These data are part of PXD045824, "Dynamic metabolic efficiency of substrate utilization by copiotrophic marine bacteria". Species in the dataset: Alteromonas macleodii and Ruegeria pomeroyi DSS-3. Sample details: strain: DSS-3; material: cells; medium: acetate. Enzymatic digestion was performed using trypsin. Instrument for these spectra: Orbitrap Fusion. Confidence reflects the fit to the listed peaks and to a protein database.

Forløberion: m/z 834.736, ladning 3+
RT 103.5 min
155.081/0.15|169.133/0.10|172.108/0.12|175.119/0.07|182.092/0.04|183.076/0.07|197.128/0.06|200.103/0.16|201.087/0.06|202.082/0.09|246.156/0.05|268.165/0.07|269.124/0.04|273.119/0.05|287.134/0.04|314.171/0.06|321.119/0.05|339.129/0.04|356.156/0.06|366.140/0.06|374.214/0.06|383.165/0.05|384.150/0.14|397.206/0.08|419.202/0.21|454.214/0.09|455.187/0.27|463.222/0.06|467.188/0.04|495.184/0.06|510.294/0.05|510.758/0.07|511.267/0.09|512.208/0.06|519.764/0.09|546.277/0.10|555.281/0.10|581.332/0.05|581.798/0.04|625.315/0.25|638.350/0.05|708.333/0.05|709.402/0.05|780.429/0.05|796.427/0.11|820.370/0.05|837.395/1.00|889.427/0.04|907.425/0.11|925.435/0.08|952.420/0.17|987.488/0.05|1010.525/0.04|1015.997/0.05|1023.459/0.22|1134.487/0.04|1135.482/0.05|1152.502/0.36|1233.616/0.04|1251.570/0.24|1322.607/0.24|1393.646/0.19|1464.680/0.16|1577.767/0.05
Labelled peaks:
- 837.40: y7
- 1152.50: y10
- 455.19: b5-NH3
- 625.32: y5
- 1251.57: y11
- 1322.61: y12
- 1023.46: y9
- 419.20: y7++
- 1393.65: y13
- 952.42: y8
- 1464.68: y14
- 200.10: b2
- 155.08: internal-GP
- 384.15: b4-NH3
- 172.11: a2
- 907.43: b10-H2O
- 169.13: internal-PV-CO
- 202.08: internal-SN
- 397.21: internal-PVAE
- 925.44: b10
- 175.12: y1
- 183.08: b2-NH3
- 268.17: internal-PVA
- 374.21: y3
- 512.21: b6-NH3
- 314.17: internal-AEL
- 201.09: internal-AE
- 197.13: internal-PV
- 246.16: y2
- 820.37: y7-NH3
- 1577.77: y15
- 708.33: b8-NH3
- 273.12: internal-ASN
- 383.17: b4-H2O
- 1016.00: y20++
- 581.33: internal-PVAELA
- 987.49: y19++
- 1135.48: y10-NH3
- 510.29: internal-PVAEL
- 287.13: b3
- 1134.49: y10-H2O
- 182.09: b2-H2O
- 889.43: y17++
- 1233.62: b14-H2O
- 269.12: b3-H2O
Sequence: QASNAGPVAELAAAVEADPDNHQAR (confident, 99%)
Formula: C103H164N34O39; Calculated monoisotopic mass: 2501.1895 Da; Organism: Ruegeria pomeroyi